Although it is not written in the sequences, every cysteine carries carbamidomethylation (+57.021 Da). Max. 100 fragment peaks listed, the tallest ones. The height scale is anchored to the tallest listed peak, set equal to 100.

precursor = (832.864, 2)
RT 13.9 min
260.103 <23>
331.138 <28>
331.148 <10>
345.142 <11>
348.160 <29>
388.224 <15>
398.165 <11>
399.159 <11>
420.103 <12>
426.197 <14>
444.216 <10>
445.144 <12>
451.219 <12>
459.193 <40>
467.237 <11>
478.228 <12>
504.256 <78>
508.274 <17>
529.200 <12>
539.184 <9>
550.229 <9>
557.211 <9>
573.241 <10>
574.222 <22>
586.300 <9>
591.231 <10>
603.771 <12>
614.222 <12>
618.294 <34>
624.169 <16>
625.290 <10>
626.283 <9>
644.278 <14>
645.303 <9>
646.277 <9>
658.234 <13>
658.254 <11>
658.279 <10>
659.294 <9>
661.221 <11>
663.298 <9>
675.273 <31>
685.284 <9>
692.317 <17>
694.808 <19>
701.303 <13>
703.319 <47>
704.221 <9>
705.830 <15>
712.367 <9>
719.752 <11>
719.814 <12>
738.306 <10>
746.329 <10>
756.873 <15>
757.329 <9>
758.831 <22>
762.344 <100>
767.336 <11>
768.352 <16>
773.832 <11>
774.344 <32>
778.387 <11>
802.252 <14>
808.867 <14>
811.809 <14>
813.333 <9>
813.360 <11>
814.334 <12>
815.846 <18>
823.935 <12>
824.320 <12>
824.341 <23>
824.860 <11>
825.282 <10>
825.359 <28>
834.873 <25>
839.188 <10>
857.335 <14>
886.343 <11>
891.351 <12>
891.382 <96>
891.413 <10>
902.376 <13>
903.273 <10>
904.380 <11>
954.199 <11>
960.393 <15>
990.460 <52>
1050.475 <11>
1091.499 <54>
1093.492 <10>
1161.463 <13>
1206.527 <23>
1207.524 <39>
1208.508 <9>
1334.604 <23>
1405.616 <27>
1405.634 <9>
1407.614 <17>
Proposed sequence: MQAQDTVEGSNPTMR
Confidence: firm
Elemental formula: C65H109N21O26S2; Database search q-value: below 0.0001; Measured neutral mass: 1663.713 Da
Peak labels: b2 260.103; b3 331.148; b4 459.193; y4 504.256; b5-NH3 557.211; b5 574.222; y11^2+ 603.771; y5 618.294; b6-NH3 658.254; y12-NH3^2+ 659.294; b6 675.273; y13-NH3^2+ 694.808; y13^2+ 703.319; b7-NH3 757.329; y14-NH3^2+ 758.831; y7 762.344; y14^2+ 767.336; b7 774.344; parent-NH3^2+ 824.341; b8-NH3 886.343; y8 891.413; b9 960.393; y9 990.460; y10 1091.499; b11 1161.463; y11 1206.527; y12 1334.604; y13 1405.634

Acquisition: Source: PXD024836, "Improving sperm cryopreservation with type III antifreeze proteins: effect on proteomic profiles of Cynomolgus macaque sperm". The digest was prepared with trypsin. For these measurements the instrument was timsTOF Pro.